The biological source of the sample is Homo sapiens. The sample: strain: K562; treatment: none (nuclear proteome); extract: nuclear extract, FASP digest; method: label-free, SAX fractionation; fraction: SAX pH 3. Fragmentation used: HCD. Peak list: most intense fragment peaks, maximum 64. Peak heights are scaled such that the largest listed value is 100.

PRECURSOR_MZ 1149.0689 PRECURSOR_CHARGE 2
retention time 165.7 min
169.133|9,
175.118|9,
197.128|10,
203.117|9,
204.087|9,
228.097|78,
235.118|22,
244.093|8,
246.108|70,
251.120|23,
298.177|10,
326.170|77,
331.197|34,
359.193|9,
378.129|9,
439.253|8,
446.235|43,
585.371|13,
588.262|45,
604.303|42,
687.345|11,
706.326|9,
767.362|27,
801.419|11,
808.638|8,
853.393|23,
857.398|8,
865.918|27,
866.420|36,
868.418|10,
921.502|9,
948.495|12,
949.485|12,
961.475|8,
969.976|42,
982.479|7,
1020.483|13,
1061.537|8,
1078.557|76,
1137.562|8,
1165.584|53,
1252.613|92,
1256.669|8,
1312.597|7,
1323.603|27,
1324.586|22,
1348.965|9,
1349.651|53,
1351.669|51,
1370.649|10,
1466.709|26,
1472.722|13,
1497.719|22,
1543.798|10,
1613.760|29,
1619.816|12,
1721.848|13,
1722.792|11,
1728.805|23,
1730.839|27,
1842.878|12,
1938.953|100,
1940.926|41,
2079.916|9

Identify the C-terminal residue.
Arginine, i.e. R.

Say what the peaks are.
175.12 = y1 | 446.24 = y4 | 604.30 = y6 | 767.36 = y7 | 868.42 = y8 | 1078.56 = y10 | 1165.58 = y11 | 1252.61 = y12 | 1351.67 = y13 | 1466.71 = y14 | 1613.76 = y15 | 1728.81 = y16 | 1938.95 = y18 | 969.98 = y18(2+) | 246.11 = b3 | 359.19 = b4 | 1061.54 = y10-NH3 | 961.48 = y18-NH3(2+) | 228.10 = b3-H2O | 331.20 = a4 | 298.18 = int. SPL | 326.17 = int. PLD | 378.13 = int. DFD | 439.25 = int. IPLD | 588.26 = int. PLDFD

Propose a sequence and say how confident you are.
SSAIPLDFDVSSPLTYGTPSSR, probability 0.99

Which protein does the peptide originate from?
DNA replication licensing factor MCM4 (MCM4, P33991), residues 77 to 98.

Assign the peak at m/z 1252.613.
m/z 1252.613, ion y12, the last 12 residues (SSPLTYGTPSSR), charge 1+.

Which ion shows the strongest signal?
You are looking at y18 at m/z 1938.953, which corresponds to the last 18 residues (PLDFDVSSPLTYGTPSSR), charge 1+.